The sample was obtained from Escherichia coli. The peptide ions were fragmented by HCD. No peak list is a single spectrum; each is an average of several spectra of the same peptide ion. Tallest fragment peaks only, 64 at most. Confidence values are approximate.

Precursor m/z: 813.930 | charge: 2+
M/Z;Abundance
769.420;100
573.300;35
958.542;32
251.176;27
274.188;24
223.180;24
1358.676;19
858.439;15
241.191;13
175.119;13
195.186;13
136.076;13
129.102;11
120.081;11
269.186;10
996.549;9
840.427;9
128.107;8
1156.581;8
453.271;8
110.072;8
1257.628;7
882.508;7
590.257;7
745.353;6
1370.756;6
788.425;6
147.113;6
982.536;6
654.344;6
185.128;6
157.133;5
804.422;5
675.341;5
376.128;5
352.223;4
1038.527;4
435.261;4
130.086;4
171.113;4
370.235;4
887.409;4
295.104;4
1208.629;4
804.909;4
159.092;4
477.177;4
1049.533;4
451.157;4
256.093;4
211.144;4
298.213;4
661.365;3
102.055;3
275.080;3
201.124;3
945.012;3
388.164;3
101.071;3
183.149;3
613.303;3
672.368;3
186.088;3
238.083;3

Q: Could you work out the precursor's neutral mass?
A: Neutral mass = 2 × (m/z − 1.00728) = 1625.845 Da.

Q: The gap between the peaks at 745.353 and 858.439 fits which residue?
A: Difference 113.086, in line with leucine or isoleucine (L/I) (residue mass 113.084).

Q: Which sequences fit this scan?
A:
- [Acetyl]-LLTTC[Carbamidomethyl]NIPVPSDVR, probability 99%

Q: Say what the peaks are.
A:
* 175.119 = y1 +R
* 274.188 = y2 +V
* 573.300 = y5 +PSD
* 672.368 = y6 +V
* 769.420 = y7 +P
* 882.508 = y8 +I
* 996.549 = y9 +N
* 1156.581 = y10 +C[Carbamidomethyl]
* 1257.628 = y11 +T
* 1358.676 = y12 +T
* 269.186 = b2 +[Acetyl]-LL
* 370.235 = b3 +T
* 745.353 = b6 +TC[Carbamidomethyl]N
* 858.439 = b7 +I
* 251.176 = b2-H2O
* 352.223 = b3-H2O
* 453.271 = b4-H2O
* 613.303 = b5-H2O
* 840.427 = b7-H2O
* 128.107 = a1
* 241.191 = a2
* 183.149 = int(IP-CO)
* 211.144 = int(IP)
* 275.080 = int(C[Carbamidomethyl]N)
* 376.128 = int(TC[Carbamidomethyl]N)
* 388.164 = int(C[Carbamidomethyl]NI)
* 477.177 = int(TTC[Carbamidomethyl]N)

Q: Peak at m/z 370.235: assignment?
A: At m/z 370.235: b3, corresponding to the first 3 residues (LLT), charge 1+.